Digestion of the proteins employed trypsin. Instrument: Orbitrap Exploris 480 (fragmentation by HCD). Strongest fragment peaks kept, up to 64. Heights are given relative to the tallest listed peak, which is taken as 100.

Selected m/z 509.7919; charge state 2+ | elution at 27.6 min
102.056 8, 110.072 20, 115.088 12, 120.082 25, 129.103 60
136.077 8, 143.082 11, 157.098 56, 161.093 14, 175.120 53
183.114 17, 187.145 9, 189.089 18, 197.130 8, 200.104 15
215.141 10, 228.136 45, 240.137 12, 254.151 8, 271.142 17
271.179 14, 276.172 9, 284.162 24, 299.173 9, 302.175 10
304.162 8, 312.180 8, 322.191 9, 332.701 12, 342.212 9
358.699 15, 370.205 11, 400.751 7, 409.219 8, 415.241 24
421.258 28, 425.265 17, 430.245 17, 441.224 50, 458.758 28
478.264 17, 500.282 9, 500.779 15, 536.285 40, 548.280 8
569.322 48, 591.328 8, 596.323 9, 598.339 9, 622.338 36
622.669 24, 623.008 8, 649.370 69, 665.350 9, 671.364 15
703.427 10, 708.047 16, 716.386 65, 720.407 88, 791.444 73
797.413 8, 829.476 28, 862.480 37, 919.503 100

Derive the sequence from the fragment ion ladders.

A neutral mass of 1017.569 Da follows from the precursor at m/z 509.7919 with charge 2+.

The y series is read from the C-terminus and starts from water plus a proton (19.018):
y1 175.120: +156.102 = R
y2 322.191: +147.071 = F
y3 421.258: +99.067 = V
y4 536.285: +115.027 = D
y5 649.370: +113.085 = L/I
y6 720.407: +71.037 = A
y7 791.444: +71.037 = A
y8 862.480: +71.036 = A
y9 919.503: +57.023 = G
How far from the last y ion to MH+? 99.07 = V

b fragments, read from the N-terminus, starting with one proton (1.007):
b 157.098: +156.091 = maybe R, or G + V; order not shown
b 228.136: +71.038 = A
b 299.173: +71.037 = A

So the match is VGAAALDVFR, and its mass works out to 1017.561 Da. The masses do not tell L from I, so that choice is not read from the ladders.

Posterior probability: 0.99
Peaks accounted for:
115.088: int AA-CO
120.082: Imm-F
129.103: a2+
143.082: int AA
157.098: b2+
175.120: y1+
200.104: int GAA
228.136: b3+
271.142: int GAAA
271.179: a4+
299.173: b4+
322.191: y2+
421.258: y3+
536.285: y4+
649.370: y5+
720.407: y6+
791.444: y7+
862.480: y8+
919.503: y9+